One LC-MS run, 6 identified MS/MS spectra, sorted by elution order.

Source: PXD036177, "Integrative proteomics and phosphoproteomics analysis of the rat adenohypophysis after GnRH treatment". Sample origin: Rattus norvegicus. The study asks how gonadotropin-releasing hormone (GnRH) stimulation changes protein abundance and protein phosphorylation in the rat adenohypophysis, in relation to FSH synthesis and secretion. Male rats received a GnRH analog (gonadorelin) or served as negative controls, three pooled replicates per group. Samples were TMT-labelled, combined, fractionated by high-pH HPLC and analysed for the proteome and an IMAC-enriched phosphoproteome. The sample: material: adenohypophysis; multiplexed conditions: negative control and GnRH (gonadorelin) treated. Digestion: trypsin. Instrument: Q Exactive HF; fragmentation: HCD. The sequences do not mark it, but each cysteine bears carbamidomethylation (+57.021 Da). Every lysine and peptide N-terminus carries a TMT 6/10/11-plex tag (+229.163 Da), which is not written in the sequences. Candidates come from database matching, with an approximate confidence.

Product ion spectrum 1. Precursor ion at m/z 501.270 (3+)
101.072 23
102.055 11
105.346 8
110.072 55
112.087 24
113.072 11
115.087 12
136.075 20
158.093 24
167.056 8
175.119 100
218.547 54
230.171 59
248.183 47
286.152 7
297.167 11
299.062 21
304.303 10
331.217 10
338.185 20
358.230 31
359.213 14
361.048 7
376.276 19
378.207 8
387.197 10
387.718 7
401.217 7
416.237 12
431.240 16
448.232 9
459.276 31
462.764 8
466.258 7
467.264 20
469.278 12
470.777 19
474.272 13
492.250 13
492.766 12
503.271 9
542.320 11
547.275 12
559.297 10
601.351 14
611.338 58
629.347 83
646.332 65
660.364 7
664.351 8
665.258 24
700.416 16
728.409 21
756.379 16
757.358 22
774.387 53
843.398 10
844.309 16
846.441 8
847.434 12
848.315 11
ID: AGPSSVQSQQQR
Confidence: near certain
Not ruled out: none
Labelled peaks:
immonium Q	101.072
immonium R-NH3	112.087
y1-NH3	158.093
y1	175.119
tag ion	230.171
y2-NH3	286.152
b2	358.230
y3	431.240
b4	542.320
y4	559.297
a5	601.351
b5-H2O	611.338
b5	629.347
y5	646.332
a6	700.416
b6	728.409
y6-H2O	756.379
y6-NH3	757.358
y6	774.387

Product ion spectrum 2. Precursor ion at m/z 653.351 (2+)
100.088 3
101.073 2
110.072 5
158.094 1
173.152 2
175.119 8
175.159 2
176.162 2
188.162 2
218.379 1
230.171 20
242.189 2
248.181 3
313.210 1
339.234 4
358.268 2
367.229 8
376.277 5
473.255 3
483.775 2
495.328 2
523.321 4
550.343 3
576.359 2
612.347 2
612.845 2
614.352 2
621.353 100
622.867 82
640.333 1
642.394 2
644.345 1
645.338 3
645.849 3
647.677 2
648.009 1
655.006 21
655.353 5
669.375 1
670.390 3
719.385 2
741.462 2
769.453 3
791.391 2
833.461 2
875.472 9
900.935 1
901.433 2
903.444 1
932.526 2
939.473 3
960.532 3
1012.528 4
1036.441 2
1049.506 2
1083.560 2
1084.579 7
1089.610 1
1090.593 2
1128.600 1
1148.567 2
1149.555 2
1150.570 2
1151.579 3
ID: HGVFVGSAM[Oxidation]R
Confidence: very likely
Not ruled out: none
Labelled peaks:
immonium H	110.072
y1-NH3	158.094
y1	175.119
tag ion	230.171
a1	339.234
b1	367.229
b8-H2O++	483.775
a3	495.328
b3	523.321
parent-CH4SO++	621.353
a4	642.394
parent-H2O++	644.345
b4	670.390
y7-CH4SO	719.385
a5	741.462
b5	769.453
y9-CH4SO	875.472
y9	939.473

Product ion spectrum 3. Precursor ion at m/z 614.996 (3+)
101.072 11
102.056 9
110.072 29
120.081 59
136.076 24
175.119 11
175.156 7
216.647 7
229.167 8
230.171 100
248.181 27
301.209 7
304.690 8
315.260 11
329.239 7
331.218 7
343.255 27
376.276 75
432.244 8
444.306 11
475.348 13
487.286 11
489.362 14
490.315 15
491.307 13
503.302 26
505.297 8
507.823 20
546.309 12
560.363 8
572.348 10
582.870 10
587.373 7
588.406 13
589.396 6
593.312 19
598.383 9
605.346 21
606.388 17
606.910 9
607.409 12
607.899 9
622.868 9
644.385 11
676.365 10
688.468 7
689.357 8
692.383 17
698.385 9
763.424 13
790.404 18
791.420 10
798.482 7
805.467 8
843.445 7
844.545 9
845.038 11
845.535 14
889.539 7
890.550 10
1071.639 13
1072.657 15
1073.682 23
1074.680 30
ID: AGFGNNFTTVDNK
Confidence: near certain
Not ruled out: none
Labelled peaks:
immonium F	120.081
tag ion	230.171
b1	301.209
y1	376.276
b3-H2O	487.286
y2	490.315
b3	505.297
y3	605.346
b5	676.365
b6	790.404
y5	805.467

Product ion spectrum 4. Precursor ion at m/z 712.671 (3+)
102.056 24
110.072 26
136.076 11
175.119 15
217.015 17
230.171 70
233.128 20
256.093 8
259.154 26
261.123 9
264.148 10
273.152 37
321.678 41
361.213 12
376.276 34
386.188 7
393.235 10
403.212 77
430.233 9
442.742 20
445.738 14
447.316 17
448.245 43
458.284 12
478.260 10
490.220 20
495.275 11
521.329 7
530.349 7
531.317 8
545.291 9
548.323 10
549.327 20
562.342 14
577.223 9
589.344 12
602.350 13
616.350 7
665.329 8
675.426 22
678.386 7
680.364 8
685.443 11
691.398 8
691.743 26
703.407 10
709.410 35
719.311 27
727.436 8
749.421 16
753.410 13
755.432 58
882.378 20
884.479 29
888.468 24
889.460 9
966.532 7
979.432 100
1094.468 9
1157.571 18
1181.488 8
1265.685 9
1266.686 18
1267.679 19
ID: MSPPLEASDPYSNDPMR
Confidence: near certain
Not ruled out: none
Labelled peaks:
immonium E	102.056
immonium Y	136.076
y1	175.119
tag ion	230.171
b1	361.213
y3-NH3	386.188
y3	403.212
b2-H2O	430.233
b2	448.245
y8++	490.220
b3	545.291
PYSND internal	577.223
y6	719.311
a5	727.436
b5	755.432
y7	882.378
b6	884.479
y8	979.432
y9	1094.468
b9	1157.571
y10	1181.488

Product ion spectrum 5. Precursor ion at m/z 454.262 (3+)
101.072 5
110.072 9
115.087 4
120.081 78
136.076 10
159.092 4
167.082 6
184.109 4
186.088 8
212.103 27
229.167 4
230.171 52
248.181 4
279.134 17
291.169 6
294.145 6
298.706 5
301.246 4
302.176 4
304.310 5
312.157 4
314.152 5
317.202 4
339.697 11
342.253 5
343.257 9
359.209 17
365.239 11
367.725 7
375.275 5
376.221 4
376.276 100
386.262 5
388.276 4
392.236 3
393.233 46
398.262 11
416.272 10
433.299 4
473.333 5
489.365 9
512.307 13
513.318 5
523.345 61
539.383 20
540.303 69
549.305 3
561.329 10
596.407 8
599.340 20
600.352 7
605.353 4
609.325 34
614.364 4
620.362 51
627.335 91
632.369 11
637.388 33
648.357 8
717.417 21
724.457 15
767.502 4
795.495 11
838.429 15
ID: YFSPNFK
Confidence: near certain
Not ruled out: none
Labelled peaks:
immonium F	120.081
immonium Y	136.076
PN-CO internal	184.109
PN internal	212.103
tag ion	230.171
y4-NH3++	359.209
a1	365.239
y4++	367.725
y1	376.276
b1	393.233
a2	512.307
y2	523.345
b2	540.303
a3	599.340
b3-H2O	609.325
y3-NH3	620.362
b3	627.335
y3	637.388
y4-NH3	717.417
b5	838.429

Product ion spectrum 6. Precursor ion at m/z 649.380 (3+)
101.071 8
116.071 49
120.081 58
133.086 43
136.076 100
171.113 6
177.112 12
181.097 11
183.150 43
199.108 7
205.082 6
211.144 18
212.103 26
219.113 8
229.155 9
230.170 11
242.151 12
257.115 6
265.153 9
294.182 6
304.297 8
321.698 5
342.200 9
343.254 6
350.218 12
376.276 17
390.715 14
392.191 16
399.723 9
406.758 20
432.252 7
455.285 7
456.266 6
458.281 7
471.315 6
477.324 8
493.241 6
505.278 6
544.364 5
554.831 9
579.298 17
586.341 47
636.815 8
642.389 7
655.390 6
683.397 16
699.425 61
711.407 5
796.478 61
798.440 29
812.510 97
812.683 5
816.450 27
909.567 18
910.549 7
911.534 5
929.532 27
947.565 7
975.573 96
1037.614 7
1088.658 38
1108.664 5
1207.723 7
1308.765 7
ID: IQDPLLQAVTPNPTLP
Confidence: near certain
Not ruled out: none
Labelled peaks:
immonium Q	101.071
y1	116.071
y2-H2O	211.144
y2	229.155
tag ion	230.170
b1	343.254
b2	471.315
b3	586.341
b4	683.397
b5	796.478
b6	909.567
b7	1037.614
b8	1108.664
b9	1207.723
b10	1308.765